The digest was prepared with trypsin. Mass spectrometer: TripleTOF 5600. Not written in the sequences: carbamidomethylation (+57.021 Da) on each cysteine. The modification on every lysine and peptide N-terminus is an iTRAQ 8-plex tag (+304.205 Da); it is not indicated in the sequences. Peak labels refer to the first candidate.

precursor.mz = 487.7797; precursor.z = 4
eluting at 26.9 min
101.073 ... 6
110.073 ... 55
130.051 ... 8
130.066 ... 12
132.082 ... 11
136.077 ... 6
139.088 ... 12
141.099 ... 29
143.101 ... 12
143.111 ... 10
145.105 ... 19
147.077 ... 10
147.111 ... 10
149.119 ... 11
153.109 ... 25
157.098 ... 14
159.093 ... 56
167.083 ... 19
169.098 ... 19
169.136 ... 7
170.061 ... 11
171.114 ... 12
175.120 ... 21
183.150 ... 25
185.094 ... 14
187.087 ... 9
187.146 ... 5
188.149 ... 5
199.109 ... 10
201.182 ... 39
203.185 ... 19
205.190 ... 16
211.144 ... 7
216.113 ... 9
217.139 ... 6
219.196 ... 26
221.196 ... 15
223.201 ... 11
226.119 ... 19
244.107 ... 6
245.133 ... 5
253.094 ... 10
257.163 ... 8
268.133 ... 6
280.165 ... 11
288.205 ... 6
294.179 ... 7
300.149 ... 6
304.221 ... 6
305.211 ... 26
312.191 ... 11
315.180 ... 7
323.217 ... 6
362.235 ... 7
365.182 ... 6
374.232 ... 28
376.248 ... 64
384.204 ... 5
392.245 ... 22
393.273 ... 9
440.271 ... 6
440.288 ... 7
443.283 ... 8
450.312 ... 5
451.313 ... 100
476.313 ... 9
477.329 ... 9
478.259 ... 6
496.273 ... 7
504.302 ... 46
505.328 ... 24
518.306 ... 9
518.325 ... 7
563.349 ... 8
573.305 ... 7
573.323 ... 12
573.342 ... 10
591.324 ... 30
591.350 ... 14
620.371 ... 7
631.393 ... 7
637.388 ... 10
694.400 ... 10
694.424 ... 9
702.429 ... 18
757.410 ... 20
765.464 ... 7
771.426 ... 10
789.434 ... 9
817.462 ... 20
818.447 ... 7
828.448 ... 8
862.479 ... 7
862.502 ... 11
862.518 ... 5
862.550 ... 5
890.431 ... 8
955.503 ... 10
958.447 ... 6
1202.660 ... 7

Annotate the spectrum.
451.313 is y1+ +K, 637.388 is y2+ +W, 694.424 is y3+ +G, 765.464 is y4+ +A, 862.502 is y5+ +P, 376.248 is b1+ +A, 504.302 is b2+ +Q, 591.350 is b3+ +S, 789.434 is b5+ +PT, 620.371 is y2-NH3+, 573.323 is b3-H2O+, 771.426 is b5-H2O+, 955.503 is b7-H2O+, 476.313 is a2+, 563.349 is a3+, 226.119 is int PAG, 496.273 is int PTPSL, 159.093 is Imm-W, 305.211 is cleaved tag

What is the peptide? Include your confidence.
AQSPTPSLPAGWK
Posterior probability: 0.99

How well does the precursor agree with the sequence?
Calculated m/z: 487.7833; error: -7.3 ppm.

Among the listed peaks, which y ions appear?
y1, y2, y3, y4 and y5.